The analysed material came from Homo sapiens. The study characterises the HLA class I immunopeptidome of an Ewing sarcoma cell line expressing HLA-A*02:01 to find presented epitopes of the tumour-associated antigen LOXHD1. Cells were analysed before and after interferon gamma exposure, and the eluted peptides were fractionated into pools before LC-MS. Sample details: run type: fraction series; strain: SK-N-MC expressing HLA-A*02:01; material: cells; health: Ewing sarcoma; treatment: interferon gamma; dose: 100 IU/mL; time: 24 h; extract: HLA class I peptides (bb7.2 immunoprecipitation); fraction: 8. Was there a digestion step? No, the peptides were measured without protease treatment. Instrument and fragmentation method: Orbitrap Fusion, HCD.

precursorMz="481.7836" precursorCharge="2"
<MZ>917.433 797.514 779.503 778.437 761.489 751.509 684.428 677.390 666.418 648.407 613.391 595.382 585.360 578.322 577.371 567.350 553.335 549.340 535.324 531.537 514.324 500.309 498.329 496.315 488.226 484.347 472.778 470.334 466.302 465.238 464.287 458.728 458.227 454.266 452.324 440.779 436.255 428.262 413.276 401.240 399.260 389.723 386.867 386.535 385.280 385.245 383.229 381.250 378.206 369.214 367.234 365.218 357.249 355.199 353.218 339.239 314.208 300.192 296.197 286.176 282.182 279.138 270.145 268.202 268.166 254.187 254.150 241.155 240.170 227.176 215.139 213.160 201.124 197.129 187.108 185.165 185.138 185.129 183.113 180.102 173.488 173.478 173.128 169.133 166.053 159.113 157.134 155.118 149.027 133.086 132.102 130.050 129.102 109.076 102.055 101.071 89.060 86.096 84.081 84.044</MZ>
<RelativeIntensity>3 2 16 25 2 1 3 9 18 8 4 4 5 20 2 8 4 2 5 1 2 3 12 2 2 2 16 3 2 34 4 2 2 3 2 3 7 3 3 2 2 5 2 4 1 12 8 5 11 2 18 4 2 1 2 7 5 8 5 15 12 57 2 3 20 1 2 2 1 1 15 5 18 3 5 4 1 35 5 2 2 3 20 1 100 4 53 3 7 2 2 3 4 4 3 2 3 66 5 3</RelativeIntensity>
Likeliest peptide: ALTVLSVLM[+15.9949], very high
PTMs: oxidation on M9
Precursor error: +0.9 ppm
Explained intensity: 79%
Bonds covered: 7 of 8
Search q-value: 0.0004
Organism: Homo sapiens
Observed mass: 961.553 Da
Stretches of unproven order: A1-L2
Ions assigned: 166.053: y_1, 86.096: L/I immonium, 279.138: y_2, 157.134: a_2, 185.129: b_2, 465.238: y_4, 778.437: y_7, 578.322: y_5, 173.128: internal TV-CO, 268.166: b_3-H2O, 201.124: internal TV, 666.418: b_7-H2O, 367.234: b_4-H2O, 472.778: parent-H2O++, 779.503: b_8-H2O, 286.176: b_3, 215.139: y_2-CH4SO, 498.329: b_5, 385.245: b_4, 282.182: internal VLS-H2O, 378.206: y_3, 677.390: y_6, 300.192: internal VLS, 567.350: b_6-H2O, 585.360: b_6, 213.160: internal VL, 183.113: internal TV-H2O, 187.108: internal SV, 314.208: y_3-CH4SO, 159.113: internal SV-CO, 613.391: y_6-CH4SO, 185.165: internal VL-CO, 470.334: a_5, 102.055: y_1-CH4SO, 684.428: b_7, 413.276: internal LSVL, 399.260: internal VLSV, 797.514: b_8, 514.324: y_5-CH4SO, 357.249: a_4, 401.240: y_4-CH4SO